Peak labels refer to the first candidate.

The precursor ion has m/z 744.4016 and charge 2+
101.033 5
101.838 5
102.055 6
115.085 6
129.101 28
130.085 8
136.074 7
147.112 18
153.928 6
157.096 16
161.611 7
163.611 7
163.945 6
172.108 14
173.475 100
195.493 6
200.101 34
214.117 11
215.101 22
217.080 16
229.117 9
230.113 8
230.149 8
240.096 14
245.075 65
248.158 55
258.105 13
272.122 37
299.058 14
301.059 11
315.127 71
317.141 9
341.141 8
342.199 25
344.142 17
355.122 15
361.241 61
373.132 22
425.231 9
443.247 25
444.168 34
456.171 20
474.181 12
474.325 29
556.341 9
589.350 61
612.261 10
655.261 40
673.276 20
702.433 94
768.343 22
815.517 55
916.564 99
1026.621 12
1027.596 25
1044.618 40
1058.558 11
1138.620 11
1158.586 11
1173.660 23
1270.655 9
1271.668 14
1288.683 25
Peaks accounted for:
mz,ion
101.03,b1
102.06,immonium E
129.10,y1-H2O
130.09,y1-NH3
147.11,y1
172.11,a2
200.10,b2
215.10,internal-VD
217.08,internal-DE-CO
229.12,internal-ID
230.11,internal-QT
230.15,y2-H2O
240.10,internal-EQ-H2O
245.08,internal-DE
248.16,y2
258.11,internal-EQ
315.13,b3
342.20,internal-IID
344.14,internal-VDE
355.12,internal-DEQ-H2O
361.24,y3
373.13,internal-DEQ
443.25,internal-TIID
444.17,b4
474.18,internal-DEQT
474.33,y4
589.35,y5
655.26,b6-H2O
673.28,b6
702.43,y6
768.34,b7-H2O
815.52,y7
916.56,y8
1027.60,y9-NH3
1044.62,y9
1173.66,y10
1271.67,y11-NH3
1288.68,y11
Top hit: (carb)-GVDEQTIIDILTK 90%
Mods: carbamylation on the N-terminus
Monoisotopic mass: 1486.7879 Da
Precursor mass error: +0.5 ppm
Intensity explained: 76%
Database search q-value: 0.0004
Measured neutral mass: 1486.789 Da

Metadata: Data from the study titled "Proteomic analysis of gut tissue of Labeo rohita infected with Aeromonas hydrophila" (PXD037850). The sample was sourced from Labeo rohita. The sample: material: intestine tissue; treatment: vehicle (PBS injection); time: 48 hours post infection. The peptides result from digestion with trypsin. MS/MS on Orbitrap Fusion, fragmentation by HCD.